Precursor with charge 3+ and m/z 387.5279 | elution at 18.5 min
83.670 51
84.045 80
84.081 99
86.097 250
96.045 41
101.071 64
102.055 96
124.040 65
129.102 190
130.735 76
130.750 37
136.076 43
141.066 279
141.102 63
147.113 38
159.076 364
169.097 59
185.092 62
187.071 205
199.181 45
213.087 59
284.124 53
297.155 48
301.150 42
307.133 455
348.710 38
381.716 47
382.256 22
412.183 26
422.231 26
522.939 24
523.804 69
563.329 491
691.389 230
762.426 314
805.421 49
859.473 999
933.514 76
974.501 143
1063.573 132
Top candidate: GEDPAQPRKY - 99%
Modified residues: none
Theoretical neutral mass: 1159.5622 Da
Precursor mass error: -0.3 ppm
Intensity explained: 64%
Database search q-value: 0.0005
Protein: Chromodomain-helicase-DNA-binding protein 3 (CHD3, Q12873)
Protein positions: 689-698
Neutral mass: 1159.562 Da
Stretches of unproven order: G1-E2, P7-Y10
Peak annotations: 563.329 = y4; 691.389 = y5; 762.426 = y6; 381.716 = y6++; 859.473 = y7; 974.501 = y8; 187.071 = b2; 159.076 = a2; 141.102 = PA-CO internal; 169.097 = PA internal; 185.092 = DP-CO internal; 213.087 = DP internal; 284.124 = DPA internal; 297.155 = PAQ internal; 382.256 = PRK internal; 412.183 = DPAQ internal; 84.045 = imm(E-H2O); 84.081 = imm(K-NH3); 101.071 = imm(Q); 102.055 = imm(E); 136.076 = imm(Y)

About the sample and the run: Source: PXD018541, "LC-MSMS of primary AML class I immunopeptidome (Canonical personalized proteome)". The sample was sourced from Homo sapiens. Sample details: material: leukemic blasts; clinical group: acute myeloid leukemia; extract: MHC class I peptides. Which protease was used? None; the peptides were measured undigested. Data were collected on Q Exactive HF.